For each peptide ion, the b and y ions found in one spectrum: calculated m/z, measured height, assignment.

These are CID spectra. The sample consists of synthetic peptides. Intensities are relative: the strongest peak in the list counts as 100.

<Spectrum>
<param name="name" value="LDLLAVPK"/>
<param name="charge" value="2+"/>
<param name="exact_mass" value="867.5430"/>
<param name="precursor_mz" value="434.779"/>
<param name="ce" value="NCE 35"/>
<productMz>147.113 229.118 244.166 320.723 342.202 343.234 414.271 455.286 526.324 527.355 625.392 640.439 722.445 755.466</productMz>
<intensity>1.1 36.4 22.1 4.3 20.6 18.6 42.6 8.3 10.0 36.3 16.6 100.0 1.2 17.0</intensity>
<ann>"y1" "b2" "y2" "y6++" "b3" "y3" "y4" "b4" "b5" "y5" "b6" "y6" "b7" "y7"</ann>
</Spectrum>

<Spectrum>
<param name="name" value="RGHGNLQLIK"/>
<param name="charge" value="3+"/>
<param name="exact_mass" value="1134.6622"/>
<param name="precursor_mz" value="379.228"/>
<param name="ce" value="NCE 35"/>
<productMz>147.113 176.098 187.144 204.609 214.130 251.173 260.197 261.630 307.715 318.172 351.189 364.737 373.281 382.202 393.248 408.210 438.744 461.777 490.288 495.286 501.340 522.253 614.424 635.337 728.466 763.396 785.488 876.480 989.564</productMz>
<intensity>21.5 18.7 0.2 7.1 4.3 0.2 8.0 49.8 3.3 18.1 23.3 2.7 82.4 11.2 1.1 4.8 100.0 2.9 0.5 8.1 15.6 14.7 16.1 5.7 4.5 6.8 6.7 6.4 0.1</intensity>
<ann>"y1" "b3++" "y3++" "b4++" "b2" "y4++" "y2" "b5++" "y5++" "b6++" "b3" "y6++" "y3" "b7++" "y7++" "b4" "b8++" "y8++" "y9++" "b9++" "y4" "b5" "y5" "b6" "y6" "b7" "y7" "b8" "b9"</ann>
</Spectrum>

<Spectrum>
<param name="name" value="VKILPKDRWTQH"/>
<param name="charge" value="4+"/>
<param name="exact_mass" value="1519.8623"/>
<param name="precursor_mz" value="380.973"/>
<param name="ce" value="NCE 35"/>
<productMz>156.077 171.131 227.167 228.171 243.126 265.509 276.199 284.135 317.543 324.167 340.247 341.255 356.518 364.185 385.183 394.212 397.760 413.252 421.699 431.907 454.339 455.938 474.605 485.746 534.273 551.392 568.851 571.262 590.815 619.374 647.357 683.404 727.363 842.390</productMz>
<intensity>13.9 0.2 7.9 4.3 0.2 0.2 0.1 0.5 0.8 1.2 0.6 4.4 26.4 6.6 0.4 5.2 3.0 1.0 11.2 76.9 4.1 3.4 100.0 5.2 56.3 0.4 0.2 1.6 11.1 0.5 8.6 0.1 1.1 0.4</intensity>
<ann>"y1" "b3++" "b6+++" "b2" "y5+++" "b7+++" "b5++" "y2" "b8+++" "y7+++" "b6++" "b3" "y8+++" "y5++" "y3" "y9+++" "b7++" "b10+++" "y6++" "y10+++" "b4" "b11+++" "y11+++" "y7++" "y8++" "b5" "b9++" "y4" "y9++" "b10++" "y10++" "b11++" "y5" "y6"</ann>
</Spectrum>

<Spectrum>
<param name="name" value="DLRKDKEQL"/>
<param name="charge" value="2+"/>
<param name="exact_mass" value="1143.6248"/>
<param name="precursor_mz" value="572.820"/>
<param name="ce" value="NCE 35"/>
<productMz>229.118 257.161 259.153 260.160 378.722 380.714 385.219 389.203 443.243 458.764 507.272 513.314 515.306 517.298 628.341 632.325 756.436 760.420 885.479 916.521 1013.537</productMz>
<intensity>0.5 0.1 0.2 2.4 2.5 0.1 3.1 0.9 3.7 14.9 37.2 6.4 100.0 19.9 11.5 3.0 10.5 2.1 11.0 0.3 0.1</intensity>
<ann>"b2" "b4++" "y4++" "y2" "b6++" "y6++" "b3" "y3" "b7++" "y7++" "b8++" "b4" "y8++" "y4" "b5" "y5" "b6" "y6" "b7" "y7" "b8"</ann>
</Spectrum>

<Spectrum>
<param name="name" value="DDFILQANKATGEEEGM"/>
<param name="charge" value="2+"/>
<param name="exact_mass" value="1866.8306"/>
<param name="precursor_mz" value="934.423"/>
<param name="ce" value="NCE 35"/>
<productMz>336.122 378.130 465.165 476.208 491.214 523.269 533.229 594.208 604.298 609.312 637.822 651.229 689.319 702.344 732.356 745.861 752.277 766.865 803.393 819.396 823.314 831.386 859.897 876.909 917.436 951.409 1045.531 1065.452 1116.568 1136.489 1217.616 1264.547 1274.638 1377.631 1403.680 1490.716 1532.723 1637.784 1661.765 1718.787</productMz>
<intensity>6.5 17.1 16.4 0.1 21.4 0.9 0.4 5.6 22.9 1.9 2.7 34.2 3.6 10.8 16.1 5.5 59.4 24.9 34.5 7.2 40.6 56.6 34.8 6.5 19.2 14.7 21.4 34.4 75.0 39.1 100.0 27.3 15.8 20.2 61.4 1.4 25.3 0.1 1.2 0.1</intensity>
<ann>"y3" "b3" "y4" "y9++" "b4" "b9++" "y10++" "y5" "b5" "b11++" "b12++" "y6" "y13++" "b13++" "b6" "y14++" "y7" "b14++" "b7" "y15++" "y8" "b15++" "b16++" "y16++" "b8" "y9" "b9" "y10" "b10" "y11" "b11" "y12" "b12" "y13" "b13" "y14" "b14" "y15" "b15" "b16"</ann>
</Spectrum>

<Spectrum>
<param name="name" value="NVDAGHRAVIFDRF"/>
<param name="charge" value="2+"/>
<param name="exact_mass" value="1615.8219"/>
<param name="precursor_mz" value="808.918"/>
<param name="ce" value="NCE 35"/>
<productMz>322.187 329.146 400.183 411.204 434.240 437.214 457.204 460.738 512.290 517.281 580.820 584.283 590.815 594.263 609.331 644.849 648.328 697.367 702.363 726.379 750.364 796.435 821.401 867.472 920.470 1023.573 1033.554 1160.632 1180.622 1217.654 1288.691 1295.649 1403.718</productMz>
<intensity>13.1 1.0 0.4 0.3 1.1 1.8 1.2 0.6 1.2 0.7 1.8 2.6 1.4 1.3 3.0 100.0 2.6 3.2 4.6 23.6 3.3 1.0 0.8 5.8 2.7 0.5 3.4 0.2 1.7 0.1 0.1 21.0 0.1</intensity>
<ann>"y2" "b3" "b4" "b8++" "y7++" "y3" "b5" "b9++" "y8++" "b10++" "y9++" "y4" "b11++" "b6" "y10++" "y11++" "b12++" "y5" "y12++" "b13++" "b7" "y6" "b8" "y7" "b9" "y8" "b10" "y9" "b11" "y10" "y11" "b12" "y12"</ann>
</Spectrum>

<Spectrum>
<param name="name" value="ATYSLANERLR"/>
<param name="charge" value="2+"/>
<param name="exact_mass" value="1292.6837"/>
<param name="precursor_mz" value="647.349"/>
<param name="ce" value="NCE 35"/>
<productMz>173.092 288.203 336.155 344.198 379.717 423.187 436.259 444.304 479.775 503.751 536.271 560.293 561.307 573.347 611.831 687.390 721.352 758.427 850.394 871.511 958.543 1006.495 1119.579 1121.606 1222.654</productMz>
<intensity>0.1 48.9 10.1 10.2 11.3 18.5 23.7 100.0 37.0 1.3 7.6 1.8 70.6 17.1 23.1 23.4 2.5 39.1 18.0 13.4 17.0 41.2 47.6 6.2 0.1</intensity>
<ann>"b2" "y2" "b3" "y5++" "y6++" "b4" "y7++" "y3" "y8++" "b9++" "b5" "b10++" "y9++" "y4" "y10++" "y5" "b7" "y6" "b8" "y7" "y8" "b9" "b10" "y9" "y10"</ann>
</Spectrum>

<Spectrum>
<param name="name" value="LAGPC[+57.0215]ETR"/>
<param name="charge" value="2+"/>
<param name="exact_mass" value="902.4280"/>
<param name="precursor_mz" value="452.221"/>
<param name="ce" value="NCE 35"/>
<productMz>175.119 185.128 242.150 276.167 283.124 331.650 339.203 360.161 395.679 405.209 499.233 565.240 628.276 662.293 719.314 729.324 790.351</productMz>
<intensity>1.2 17.9 5.6 8.5 1.3 12.7 0.3 100.0 23.2 3.3 0.7 3.2 4.4 11.4 64.3 0.6 7.2</intensity>
<ann>"y1" "b2" "b3" "y2" "y4++" "y5++" "b4" "y6++" "y7++" "y3" "b5" "y4" "b6" "y5" "y6" "b7" "y7"</ann>
</Spectrum>

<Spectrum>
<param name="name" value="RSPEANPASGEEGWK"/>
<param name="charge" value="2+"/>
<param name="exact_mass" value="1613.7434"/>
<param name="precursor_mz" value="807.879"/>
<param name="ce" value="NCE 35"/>
<productMz>244.140 333.192 341.193 376.688 390.214 412.206 455.723 470.236 484.233 519.256 537.746 541.273 548.755 573.265 613.276 641.787 648.299 655.316 705.320 729.828 734.826 752.369 792.352 823.406 863.389 910.438 960.442 967.459 1074.485 1096.502 1145.522 1225.544 1274.565 1282.566 1371.618 1458.650 1468.645</productMz>
<intensity>3.5 10.3 0.9 0.6 31.0 1.9 1.5 23.0 2.1 35.7 0.5 16.7 3.6 0.9 6.5 4.5 5.2 100.0 24.1 0.8 26.8 7.4 38.9 41.0 4.7 30.1 73.2 13.7 10.6 70.4 24.9 71.4 1.3 59.3 15.7 9.7 47.7</intensity>
<ann>"b2" "y2" "b3" "b7++" "y3" "b8++" "b9++" "b4" "b10++" "y4" "y10++" "b5" "b11++" "y11++" "b12++" "b13++" "y5" "b6" "y6" "y14++" "b14++" "b7" "y7" "b8" "y8" "b9" "y9" "b10" "y10" "b11" "y11" "b12" "y12" "b13" "y13" "y14" "b14"</ann>
</Spectrum>

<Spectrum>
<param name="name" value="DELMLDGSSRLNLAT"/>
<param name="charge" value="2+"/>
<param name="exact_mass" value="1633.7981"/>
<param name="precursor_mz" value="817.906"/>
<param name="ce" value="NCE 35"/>
<productMz>245.077 304.187 358.161 418.230 431.243 489.201 517.267 531.314 552.753 602.285 609.295 639.330 666.317 687.415 717.312 722.859 758.377 760.393 774.334 774.447 861.366 861.479 918.500 948.398 1033.527 1104.499 1146.611 1217.583 1277.652 1331.626 1444.710 1515.747</productMz>
<intensity>0.6 1.3 3.4 2.0 0.6 3.5 1.5 1.7 1.4 5.1 5.1 3.1 15.6 19.8 8.5 40.2 100.0 20.6 14.7 14.7 4.8 4.8 5.3 1.6 4.0 7.7 4.2 9.7 1.9 7.5 3.3 0.1</intensity>
<ann>"b2" "y3" "b3" "y4" "y8++" "b4" "y10++" "y5" "b10++" "b5" "b11++" "y12++" "b12++" "y6" "b6" "b13++" "b14++" "y14++" "b7" "y7" "b8" "y8" "y9" "b9" "y10" "b10" "y11" "b11" "y12" "b12" "b13" "b14"</ann>
</Spectrum>

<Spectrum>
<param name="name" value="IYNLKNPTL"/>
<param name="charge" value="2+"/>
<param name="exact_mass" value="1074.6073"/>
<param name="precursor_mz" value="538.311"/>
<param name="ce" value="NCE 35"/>
<productMz>233.150 277.155 330.202 343.216 391.198 400.237 422.240 444.245 472.764 481.769 504.282 572.340 632.377 685.424 746.420 799.467 843.472 944.520 962.531</productMz>
<intensity>2.4 40.2 13.6 0.1 24.8 5.2 3.4 13.8 100.0 14.0 26.1 43.8 7.2 22.3 17.2 99.0 1.6 9.2 5.1</intensity>
<ann>"y2" "b2" "y3" "y6++" "b3" "y7++" "b7++" "y4" "b8++" "y8++" "b4" "y5" "b5" "y6" "b6" "y7" "b7" "b8" "y8"</ann>
</Spectrum>